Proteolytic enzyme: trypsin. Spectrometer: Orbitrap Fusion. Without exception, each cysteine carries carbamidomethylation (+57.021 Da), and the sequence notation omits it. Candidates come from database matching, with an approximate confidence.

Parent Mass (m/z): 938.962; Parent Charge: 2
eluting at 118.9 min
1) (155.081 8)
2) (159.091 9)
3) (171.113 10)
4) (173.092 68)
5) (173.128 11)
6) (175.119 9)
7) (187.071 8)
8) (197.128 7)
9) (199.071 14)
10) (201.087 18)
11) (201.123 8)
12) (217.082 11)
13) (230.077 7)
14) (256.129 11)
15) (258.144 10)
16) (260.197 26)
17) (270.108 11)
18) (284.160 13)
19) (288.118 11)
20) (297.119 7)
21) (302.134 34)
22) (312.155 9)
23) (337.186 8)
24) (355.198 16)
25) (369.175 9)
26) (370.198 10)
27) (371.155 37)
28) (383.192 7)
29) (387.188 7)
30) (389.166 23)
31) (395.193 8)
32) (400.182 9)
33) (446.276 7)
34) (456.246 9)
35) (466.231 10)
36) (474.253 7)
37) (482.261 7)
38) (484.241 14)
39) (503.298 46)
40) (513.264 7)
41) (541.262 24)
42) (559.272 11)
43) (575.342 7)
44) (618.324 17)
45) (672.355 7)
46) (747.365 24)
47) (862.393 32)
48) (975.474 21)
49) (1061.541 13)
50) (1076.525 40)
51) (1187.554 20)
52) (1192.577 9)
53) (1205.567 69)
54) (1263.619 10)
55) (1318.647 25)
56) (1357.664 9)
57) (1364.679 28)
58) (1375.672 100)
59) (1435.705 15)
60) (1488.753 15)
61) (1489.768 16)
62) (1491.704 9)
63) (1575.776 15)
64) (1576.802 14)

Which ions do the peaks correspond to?
155.081 [b2-H2O], 159.091 [W immonium], 171.113 [int LG], 173.092 [b2], 173.128 [int SL-CO], 199.071 [int ES-H2O], 201.087 [int AE], 201.123 [int SL], 217.082 [int ES], 258.144 [int SLG], 260.197 [y2], 270.108 [int AES-H2O], 288.118 [int AES], 302.134 [b3], 371.155 [b4-H2O], 387.188 [int ESLG], 389.166 [b4], 446.276 [y3], 484.241 [b5-H2O], 503.298 [y4], 541.262 [b6-H2O], 559.272 [b6], 618.324 [y5], 672.355 [b7], 747.365 [y6], 862.393 [y7], 975.474 [y8], 1076.525 [y9], 1187.554 [y10-H2O], 1205.567 [y10], 1318.647 [y11], 1357.664 [y12-H2O], 1375.672 [y12], 1488.753 [y13], 1489.768 [y13 isotope], 1575.776 [y14]

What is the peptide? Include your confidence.
  TAESLGIETLDEDGWLK (99%)

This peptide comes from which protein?
DNA ligase (ligA, Q5LST6, Ruegeria pomeroyi), residues 718 to 734.